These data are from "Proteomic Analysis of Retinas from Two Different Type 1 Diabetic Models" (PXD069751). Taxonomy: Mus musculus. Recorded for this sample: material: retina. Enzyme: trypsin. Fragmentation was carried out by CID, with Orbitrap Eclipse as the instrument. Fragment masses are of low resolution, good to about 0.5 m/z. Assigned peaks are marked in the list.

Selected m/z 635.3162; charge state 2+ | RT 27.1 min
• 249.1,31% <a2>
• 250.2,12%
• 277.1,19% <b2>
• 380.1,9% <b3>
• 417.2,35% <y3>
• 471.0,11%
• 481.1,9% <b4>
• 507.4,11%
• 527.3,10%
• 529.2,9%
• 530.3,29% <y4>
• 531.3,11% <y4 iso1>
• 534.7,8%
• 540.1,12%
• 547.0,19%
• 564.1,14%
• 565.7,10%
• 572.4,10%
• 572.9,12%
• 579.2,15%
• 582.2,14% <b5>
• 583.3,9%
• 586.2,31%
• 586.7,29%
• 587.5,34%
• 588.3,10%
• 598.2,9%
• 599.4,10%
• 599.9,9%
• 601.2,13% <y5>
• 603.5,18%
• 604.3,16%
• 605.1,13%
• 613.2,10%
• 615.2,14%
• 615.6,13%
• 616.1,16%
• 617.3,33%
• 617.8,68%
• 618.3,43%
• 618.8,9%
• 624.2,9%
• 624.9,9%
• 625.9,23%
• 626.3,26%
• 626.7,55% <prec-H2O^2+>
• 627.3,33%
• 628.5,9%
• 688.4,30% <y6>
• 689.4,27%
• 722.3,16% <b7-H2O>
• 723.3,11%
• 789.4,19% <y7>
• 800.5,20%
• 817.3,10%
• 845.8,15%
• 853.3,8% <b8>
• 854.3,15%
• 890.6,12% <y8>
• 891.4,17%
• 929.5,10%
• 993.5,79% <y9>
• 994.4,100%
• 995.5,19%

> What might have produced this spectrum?
YICTTSAIQNR
Confidence: 99%
Runners-up: none found

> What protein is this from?
ATP-citrate synthase (Acly, Q91V92), residues 18 to 28.

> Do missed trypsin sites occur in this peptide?
Missed sites: 0.

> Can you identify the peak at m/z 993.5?
m/z 993.5 is due to y9, that is, the last 9 residues (CTTSAIQNR), charge 1+.